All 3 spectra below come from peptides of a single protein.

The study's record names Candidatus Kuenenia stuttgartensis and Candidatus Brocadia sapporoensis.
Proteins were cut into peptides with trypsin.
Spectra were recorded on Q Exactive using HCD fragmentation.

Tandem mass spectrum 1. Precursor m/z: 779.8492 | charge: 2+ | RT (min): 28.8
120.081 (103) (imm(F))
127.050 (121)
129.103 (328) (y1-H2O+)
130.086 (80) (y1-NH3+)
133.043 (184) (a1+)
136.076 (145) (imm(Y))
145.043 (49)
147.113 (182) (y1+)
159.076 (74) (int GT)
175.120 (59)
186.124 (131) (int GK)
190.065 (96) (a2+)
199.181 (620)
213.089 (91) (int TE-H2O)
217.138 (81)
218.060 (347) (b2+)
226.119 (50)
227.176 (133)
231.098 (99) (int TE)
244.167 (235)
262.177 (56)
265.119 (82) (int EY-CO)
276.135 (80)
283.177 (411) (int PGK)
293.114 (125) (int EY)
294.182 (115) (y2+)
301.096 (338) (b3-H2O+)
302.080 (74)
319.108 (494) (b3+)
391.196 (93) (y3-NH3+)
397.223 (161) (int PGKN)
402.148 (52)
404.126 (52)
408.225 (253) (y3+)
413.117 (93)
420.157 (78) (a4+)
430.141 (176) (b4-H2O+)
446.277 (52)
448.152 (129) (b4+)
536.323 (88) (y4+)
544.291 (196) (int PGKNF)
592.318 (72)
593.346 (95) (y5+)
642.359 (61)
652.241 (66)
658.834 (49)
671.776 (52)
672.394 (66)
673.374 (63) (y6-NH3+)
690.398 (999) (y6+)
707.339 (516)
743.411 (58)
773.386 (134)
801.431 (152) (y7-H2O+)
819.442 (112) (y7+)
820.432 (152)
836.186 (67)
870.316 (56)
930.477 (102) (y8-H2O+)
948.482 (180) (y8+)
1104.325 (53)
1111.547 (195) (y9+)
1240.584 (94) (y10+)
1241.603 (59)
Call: C[+57.0215]GTEYEEPGKNFK (almost certain)

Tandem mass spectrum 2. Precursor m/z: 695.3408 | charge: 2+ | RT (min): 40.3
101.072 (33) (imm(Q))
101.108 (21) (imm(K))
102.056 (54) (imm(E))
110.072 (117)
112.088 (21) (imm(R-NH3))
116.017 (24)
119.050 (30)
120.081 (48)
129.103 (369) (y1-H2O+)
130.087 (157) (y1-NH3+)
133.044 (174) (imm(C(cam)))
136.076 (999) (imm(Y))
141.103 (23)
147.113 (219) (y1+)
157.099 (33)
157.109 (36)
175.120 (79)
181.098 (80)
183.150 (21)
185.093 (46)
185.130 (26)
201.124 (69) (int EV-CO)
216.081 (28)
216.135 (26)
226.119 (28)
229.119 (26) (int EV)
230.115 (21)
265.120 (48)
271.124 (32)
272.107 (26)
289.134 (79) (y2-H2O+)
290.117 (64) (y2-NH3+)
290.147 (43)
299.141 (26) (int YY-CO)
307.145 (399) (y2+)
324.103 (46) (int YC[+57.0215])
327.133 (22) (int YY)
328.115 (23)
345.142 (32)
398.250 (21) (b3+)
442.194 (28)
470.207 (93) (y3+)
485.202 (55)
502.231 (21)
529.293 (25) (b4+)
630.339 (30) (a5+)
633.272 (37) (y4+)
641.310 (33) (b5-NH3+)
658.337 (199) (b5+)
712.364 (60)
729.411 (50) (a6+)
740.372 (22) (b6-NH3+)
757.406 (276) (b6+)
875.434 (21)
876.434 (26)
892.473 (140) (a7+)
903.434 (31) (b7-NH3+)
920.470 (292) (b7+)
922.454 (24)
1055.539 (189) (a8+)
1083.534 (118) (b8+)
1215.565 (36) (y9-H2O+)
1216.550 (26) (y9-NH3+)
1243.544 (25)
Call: RQIMEVYYC[+57.0215]K (almost certain)

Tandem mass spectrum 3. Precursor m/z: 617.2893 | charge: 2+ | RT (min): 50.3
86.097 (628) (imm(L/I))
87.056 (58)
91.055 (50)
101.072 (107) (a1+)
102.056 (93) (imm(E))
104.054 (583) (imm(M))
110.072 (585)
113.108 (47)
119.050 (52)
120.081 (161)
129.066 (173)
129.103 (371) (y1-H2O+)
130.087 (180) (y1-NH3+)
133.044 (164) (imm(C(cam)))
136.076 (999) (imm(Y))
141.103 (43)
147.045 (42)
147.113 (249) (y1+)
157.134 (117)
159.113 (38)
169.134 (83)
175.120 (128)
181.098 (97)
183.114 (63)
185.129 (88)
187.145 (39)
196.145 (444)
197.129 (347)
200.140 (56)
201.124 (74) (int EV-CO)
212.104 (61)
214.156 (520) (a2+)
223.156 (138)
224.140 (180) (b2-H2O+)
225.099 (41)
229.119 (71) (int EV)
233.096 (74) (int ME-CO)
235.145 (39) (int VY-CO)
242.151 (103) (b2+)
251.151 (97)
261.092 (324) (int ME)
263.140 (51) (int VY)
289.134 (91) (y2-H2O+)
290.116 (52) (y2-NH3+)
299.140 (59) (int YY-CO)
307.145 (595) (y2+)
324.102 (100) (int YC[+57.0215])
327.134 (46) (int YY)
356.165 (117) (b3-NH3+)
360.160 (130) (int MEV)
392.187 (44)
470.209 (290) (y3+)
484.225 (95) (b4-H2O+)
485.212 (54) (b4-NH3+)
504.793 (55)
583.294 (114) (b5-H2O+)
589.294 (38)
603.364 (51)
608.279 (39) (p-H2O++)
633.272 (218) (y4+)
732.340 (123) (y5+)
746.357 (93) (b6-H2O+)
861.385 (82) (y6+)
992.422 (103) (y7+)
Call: QIMEVYYC[+57.0215]K (almost certain)

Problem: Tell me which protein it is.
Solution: Uncharacterized protein (KsCSTR_28180, Q1Q0T5, Kuenenia stuttgartiensis).

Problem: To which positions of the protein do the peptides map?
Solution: RQIMEVYYCK (33-42), QIMEVYYCK (34-42), CGTEYEEPGKNFK (130-142).

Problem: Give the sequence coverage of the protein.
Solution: They account for 23 of the protein's 181 residues (13%).